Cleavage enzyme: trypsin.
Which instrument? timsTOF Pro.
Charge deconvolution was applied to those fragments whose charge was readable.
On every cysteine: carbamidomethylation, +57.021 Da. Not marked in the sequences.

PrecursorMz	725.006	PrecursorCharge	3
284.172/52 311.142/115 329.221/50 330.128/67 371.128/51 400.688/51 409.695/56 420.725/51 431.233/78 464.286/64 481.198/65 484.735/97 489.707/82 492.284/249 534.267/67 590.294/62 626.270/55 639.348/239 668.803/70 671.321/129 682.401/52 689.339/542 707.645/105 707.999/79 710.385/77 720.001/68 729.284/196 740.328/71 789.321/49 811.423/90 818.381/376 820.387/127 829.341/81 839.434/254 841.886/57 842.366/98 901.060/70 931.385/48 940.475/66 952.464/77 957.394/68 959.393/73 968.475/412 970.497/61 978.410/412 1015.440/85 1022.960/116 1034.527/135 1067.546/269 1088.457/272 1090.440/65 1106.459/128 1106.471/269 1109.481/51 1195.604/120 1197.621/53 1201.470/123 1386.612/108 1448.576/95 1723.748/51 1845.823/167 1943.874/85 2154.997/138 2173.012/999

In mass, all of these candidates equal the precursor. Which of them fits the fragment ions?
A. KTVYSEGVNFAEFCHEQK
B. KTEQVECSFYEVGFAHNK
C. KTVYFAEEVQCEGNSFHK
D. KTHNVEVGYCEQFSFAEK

Candidate C: KTVYFAEEVQCEGNSFHK. b and y ions matched in the spectrum: 4 for A, 3 for B, 19 for C and 2 for D.

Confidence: 0.99
What each peak is:
m/z 284.172: y2
m/z 311.142: int. YF
m/z 329.221: b3
m/z 330.128: int. AEE
m/z 400.688: y7-H2O^2
m/z 409.695: y7^2
m/z 464.286: a4
m/z 481.198: y8-NH3^2
m/z 484.735: b8^2
m/z 489.707: y8^2
m/z 492.284: b4
m/z 534.267: b9^2
m/z 639.348: b5
m/z 671.321: y6-H2O
m/z 689.339: y6
m/z 710.385: b6
m/z 818.381: y7
m/z 839.434: b7
m/z 940.475: a8
m/z 968.475: b8
m/z 978.410: y8
m/z 1022.960: y17^2
m/z 1067.546: b9
m/z 1088.457: y9-H2O
m/z 1106.471: y9
m/z 1195.604: b10
m/z 1943.874: y16
m/z 2173.012: parent